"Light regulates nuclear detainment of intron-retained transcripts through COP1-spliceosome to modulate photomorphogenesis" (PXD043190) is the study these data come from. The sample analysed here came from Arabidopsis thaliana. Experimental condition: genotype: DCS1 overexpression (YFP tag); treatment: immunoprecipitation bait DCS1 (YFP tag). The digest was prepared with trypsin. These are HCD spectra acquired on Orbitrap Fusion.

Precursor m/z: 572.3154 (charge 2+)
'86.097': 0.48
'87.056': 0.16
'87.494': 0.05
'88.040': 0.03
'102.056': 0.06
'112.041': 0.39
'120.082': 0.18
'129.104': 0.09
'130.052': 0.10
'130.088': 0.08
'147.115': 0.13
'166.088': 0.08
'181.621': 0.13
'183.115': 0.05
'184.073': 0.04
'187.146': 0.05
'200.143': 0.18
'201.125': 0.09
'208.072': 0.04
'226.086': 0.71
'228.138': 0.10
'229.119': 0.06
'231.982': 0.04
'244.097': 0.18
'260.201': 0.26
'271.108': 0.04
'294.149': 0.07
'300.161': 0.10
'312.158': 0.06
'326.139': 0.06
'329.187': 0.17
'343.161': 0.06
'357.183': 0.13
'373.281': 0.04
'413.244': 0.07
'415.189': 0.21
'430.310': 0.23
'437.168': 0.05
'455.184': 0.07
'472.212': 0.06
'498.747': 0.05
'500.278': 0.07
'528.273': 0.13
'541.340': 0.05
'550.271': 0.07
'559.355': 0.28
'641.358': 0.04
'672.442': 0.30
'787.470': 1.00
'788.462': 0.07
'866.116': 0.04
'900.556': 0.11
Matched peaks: 787.47 y7, 226.09 b2-H2O, 86.10 immonium L/I, 672.44 y6, 559.36 y5, 260.20 y2, 430.31 y4, 415.19 internal DIEG, 244.10 b2, 200.14 internal NI-CO, 329.19 a3, 87.06 immonium N, 357.18 b3, 147.12 y1, 900.56 y8, 130.05 b1, 300.16 internal IEG, 228.14 internal NI, 129.10 y1-H2O, 130.09 y1-NH3, 455.18 b4-NH3, 413.24 internal IEGI, 102.06 a1, 472.21 b4, 541.34 y5-H2O, 88.04 immonium D
Match: [+42.0106]-SNIDIEGILK [very strong]
PTMs: acetylation on the N-terminus | Formula: C50H86N12O18 | Error: -1.8 ppm | Cleavages seen: 8 of 9 | Neutral mass: 1142.616 Da | Residues whose order the peaks leave open: G7-I8